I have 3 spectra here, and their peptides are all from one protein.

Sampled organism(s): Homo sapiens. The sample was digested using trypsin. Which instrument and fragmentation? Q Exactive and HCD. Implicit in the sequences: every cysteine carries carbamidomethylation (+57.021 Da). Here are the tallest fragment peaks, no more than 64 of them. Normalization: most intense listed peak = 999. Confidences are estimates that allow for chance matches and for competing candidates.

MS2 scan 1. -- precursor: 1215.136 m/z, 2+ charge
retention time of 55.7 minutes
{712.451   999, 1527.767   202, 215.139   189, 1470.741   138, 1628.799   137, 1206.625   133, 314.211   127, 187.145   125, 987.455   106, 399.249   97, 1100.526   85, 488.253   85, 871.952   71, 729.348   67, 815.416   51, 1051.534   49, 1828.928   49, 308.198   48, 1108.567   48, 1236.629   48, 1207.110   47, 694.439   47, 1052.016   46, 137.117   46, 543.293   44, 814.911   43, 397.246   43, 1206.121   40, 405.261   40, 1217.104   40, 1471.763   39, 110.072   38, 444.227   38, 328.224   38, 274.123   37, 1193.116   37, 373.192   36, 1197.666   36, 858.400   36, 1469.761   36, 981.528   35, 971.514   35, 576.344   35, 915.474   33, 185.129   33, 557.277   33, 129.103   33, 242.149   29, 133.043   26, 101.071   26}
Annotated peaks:
y1 +R[+10.0083] 185.129
y2 +G 242.149
y3 +M 373.192
y4 +A 444.227
y5 +V 543.293
y7 +GE 729.348
y8 +E 858.400
y9 +E 987.455
y10 +L 1100.526
y11 +K[+8.0142] 1236.629
y13 +PH 1470.741
y14 +G 1527.767
y15 +T 1628.799
y15²⁺ 814.911
y17 +SL 1828.928
y18²⁺ +L 971.514
y19²⁺ +C 1051.534
b2 +TL 215.139
b3 +L 328.224
b4 +C 488.253
a2 187.145
parent-H2O²⁺ 1206.121
parent-NH3²⁺ 1206.625
internal-LC 274.123
imm H 110.072
imm C(cam) 133.043
y15²⁺ 13C 815.416
Putative peptide: TLLCLSLTGPHK[+8.0142]LEEGEVAMGR[+10.0083]
Estimated confidence: 99%
Could also be: none

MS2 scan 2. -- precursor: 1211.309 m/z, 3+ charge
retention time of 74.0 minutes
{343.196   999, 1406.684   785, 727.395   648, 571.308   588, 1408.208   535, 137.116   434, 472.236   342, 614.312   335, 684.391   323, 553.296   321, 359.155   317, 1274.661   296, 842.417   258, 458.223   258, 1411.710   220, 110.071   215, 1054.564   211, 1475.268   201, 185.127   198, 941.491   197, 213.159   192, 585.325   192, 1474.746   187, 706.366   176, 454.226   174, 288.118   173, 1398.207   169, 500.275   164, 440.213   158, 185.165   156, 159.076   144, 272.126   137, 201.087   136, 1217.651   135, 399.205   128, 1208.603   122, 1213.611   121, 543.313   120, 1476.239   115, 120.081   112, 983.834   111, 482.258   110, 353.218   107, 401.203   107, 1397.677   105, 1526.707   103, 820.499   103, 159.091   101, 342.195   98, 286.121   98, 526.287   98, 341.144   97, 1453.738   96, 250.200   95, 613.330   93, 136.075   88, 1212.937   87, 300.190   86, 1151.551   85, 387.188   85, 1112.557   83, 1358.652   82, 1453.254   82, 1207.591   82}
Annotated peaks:
y1 +R[+10.0083] 185.127
y3 +GT 343.196
y4 +D 458.223
y6 +GV 614.312
y7 +I 727.395
y8 +D 842.417
y9 +V 941.491
y10 +L 1054.564
y11 +Y 1217.651
y12 +G 1274.661
y13 +H 1411.710
y13²⁺ 706.366
y23²⁺ 1207.591
y27²⁺ 1406.684
y28²⁺ +K[+8.0142] 1474.746
b2 +VL 213.159
b3 +S 300.190
b5 +AE 500.275
b6 +A 571.308
b7 +L 684.391
b8 +K[+8.0142] 820.499
b28²⁺ 1453.254
y4-H2O 440.213
y27-NH3²⁺ 1398.207
b4-H2O 353.218
b5-H2O 482.258
b6-H2O 553.296
a2 185.165
a6 543.313
internal-SA 159.076
internal-AE 201.087
internal-LK[+8.0142] 250.200
internal-AEA 272.126
internal-PGM 286.121
internal-SAE 288.118
internal-SAEA 359.155
internal-PGML 399.205
internal-LSAE 401.203
imm H 110.071
imm Y 136.075
Putative peptide: VLSAEALK[+8.0142]PGMLLTGTVSSLEDHGYLVDIGVDGTR[+10.0083]
Estimated confidence: 99%
Could also be: none

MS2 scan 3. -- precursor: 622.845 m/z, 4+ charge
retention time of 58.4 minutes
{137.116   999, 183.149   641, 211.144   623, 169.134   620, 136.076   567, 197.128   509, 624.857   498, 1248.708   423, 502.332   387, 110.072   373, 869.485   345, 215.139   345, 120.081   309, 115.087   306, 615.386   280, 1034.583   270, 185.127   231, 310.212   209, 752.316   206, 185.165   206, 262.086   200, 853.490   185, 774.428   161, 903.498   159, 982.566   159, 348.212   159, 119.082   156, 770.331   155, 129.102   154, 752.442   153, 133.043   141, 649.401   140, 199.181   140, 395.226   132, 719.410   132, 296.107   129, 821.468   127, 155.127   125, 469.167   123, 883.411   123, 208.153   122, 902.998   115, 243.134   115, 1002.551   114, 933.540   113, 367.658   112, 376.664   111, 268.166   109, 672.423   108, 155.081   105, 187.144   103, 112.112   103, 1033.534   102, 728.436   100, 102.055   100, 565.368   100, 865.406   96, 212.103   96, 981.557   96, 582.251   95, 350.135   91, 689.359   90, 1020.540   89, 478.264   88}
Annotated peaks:
y1 +R[+10.0083] 185.127
y5 615.386
y6 +H 752.442
y7 +T 853.490
y8 +Q 981.557
y11 +PGL 1248.708
y11²⁺ 624.857
y13²⁺ +AK[+8.0142] 728.436
y15²⁺ +AD 821.468
y16²⁺ +Y 902.998
y18²⁺ +TC 1033.534
y18³⁺ 689.359
b2 +LP 211.144
b3 +V 310.212
a2 183.149
internal-PGL 268.166
internal-YAD 350.135
imm H 110.072
imm F 120.081
imm C(cam) 133.043
imm Y 136.076
y16²⁺ 13C 903.498
Putative peptide: LPVITCYADAK[+8.0142]PGLQTHGFIIR[+10.0083]
Estimated confidence: 99%
Could also be: none

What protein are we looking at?
Protein RRP5 homolog (PDCD11, Q14690).